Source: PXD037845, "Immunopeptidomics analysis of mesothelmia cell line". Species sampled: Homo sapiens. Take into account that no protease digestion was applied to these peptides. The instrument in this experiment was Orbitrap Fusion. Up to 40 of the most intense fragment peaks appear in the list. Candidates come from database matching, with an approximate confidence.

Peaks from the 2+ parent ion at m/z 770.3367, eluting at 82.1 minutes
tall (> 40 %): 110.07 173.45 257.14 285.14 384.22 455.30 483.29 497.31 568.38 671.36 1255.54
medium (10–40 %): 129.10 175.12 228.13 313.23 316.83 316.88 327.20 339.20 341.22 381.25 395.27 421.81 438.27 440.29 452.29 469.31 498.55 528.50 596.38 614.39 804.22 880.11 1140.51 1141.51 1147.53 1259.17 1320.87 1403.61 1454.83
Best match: HFDGSYSTFGEHR
Conf.: likely, 75%
Neutral mass: 1538.659 Da
Peak identities: y1 +R 175.12, y10 1140.51, y11 +D 1255.54, b2 +HF 285.14, a2 257.14, imm. H 110.07, y10 M+1 1141.51